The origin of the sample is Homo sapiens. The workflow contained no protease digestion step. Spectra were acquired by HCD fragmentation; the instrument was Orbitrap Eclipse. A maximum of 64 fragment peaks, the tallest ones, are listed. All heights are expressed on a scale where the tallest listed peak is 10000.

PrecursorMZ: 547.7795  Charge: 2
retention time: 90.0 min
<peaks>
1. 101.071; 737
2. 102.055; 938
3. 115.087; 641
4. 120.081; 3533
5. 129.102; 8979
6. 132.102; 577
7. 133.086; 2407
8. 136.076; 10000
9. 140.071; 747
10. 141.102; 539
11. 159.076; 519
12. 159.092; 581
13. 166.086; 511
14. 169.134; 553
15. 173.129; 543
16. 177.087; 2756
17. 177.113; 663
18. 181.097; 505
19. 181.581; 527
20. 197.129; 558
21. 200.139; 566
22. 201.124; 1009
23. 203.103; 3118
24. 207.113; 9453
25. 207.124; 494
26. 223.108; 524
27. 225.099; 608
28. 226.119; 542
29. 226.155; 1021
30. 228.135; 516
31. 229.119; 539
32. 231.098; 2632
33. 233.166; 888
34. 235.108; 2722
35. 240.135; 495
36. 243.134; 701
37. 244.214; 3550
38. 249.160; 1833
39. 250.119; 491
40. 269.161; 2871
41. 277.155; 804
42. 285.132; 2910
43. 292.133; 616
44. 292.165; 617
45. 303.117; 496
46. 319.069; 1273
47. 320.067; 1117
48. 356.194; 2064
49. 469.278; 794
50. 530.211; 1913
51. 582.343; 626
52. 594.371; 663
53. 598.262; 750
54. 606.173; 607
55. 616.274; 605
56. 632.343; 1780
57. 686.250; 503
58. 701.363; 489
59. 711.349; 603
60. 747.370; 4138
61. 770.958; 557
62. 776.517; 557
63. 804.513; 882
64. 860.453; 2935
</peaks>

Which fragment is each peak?
136.076 = Imm-Y, 207.113 = a2, 747.370 = y6, 860.453 = y7, 269.161 = y2, 235.108 = b2, 356.194 = y3, 632.343 = y5, 469.278 = y4, 132.102 = y1

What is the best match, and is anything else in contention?
AYIDYLSHL
Certainty: 0.99
Runners-up: none found

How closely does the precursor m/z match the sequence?
Calc. m/z 547.7795, error 0.0 ppm.

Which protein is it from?
Cleavage stimulation factor subunit 3 (CSTF3, Q12996), residues 449 to 457.

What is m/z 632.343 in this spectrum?
At m/z 632.343 the ion is y5, which denotes the last 5 residues (YLSHL), charge 1+.

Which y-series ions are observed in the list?
y1, y2, y3, y4, y5, y6 and y7.